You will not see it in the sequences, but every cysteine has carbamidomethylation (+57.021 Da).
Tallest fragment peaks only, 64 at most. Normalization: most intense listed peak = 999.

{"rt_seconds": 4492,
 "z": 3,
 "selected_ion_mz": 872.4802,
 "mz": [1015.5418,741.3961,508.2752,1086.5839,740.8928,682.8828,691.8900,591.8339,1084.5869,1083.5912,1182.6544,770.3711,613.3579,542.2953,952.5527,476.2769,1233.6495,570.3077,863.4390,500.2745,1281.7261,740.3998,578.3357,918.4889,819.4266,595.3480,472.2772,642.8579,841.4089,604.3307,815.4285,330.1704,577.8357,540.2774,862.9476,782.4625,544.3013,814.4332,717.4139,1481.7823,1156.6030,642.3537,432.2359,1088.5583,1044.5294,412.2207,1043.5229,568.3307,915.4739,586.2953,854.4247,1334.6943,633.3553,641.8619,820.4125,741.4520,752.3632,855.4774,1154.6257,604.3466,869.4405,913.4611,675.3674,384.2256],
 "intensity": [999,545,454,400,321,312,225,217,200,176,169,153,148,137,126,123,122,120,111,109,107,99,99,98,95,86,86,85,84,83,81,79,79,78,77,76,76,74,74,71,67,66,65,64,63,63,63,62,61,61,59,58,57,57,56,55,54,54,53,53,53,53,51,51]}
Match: VETGILKPNMVVNFAPSTIQTEVK, high, 90%
Monoisotopic mass: 2614.4040 Da
Precursor error: +5.6 ppm
Share of listed intensity explained: 25%
Bond coverage: 11 of 23
Labelled peaks: y4 = 476.2769 | y5 = 604.3307 | y6 = 717.4139 | y12 = 1334.6943 | b3 = 330.1704 | b5 = 500.2745 | b6 = 613.3579 | b7 = 741.4520 | b9 = 952.5527 | b10 = 1083.5912 | b10(2+) = 542.2953 | b11 = 1182.6544 | b11(2+) = 591.8339 | b12 = 1281.7261 | b6-H2O = 595.3480 | a5 = 472.2772 | b10 13C = 1084.5869

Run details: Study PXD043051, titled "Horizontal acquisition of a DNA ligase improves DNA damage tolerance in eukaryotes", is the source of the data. Species sampled: Adineta vaga. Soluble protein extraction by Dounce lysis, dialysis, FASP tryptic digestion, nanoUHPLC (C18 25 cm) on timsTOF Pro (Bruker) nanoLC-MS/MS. Experimental condition: material: whole animal soluble protein extract. Digestion of the proteins employed trypsin. Spectra were acquired on timsTOF Pro.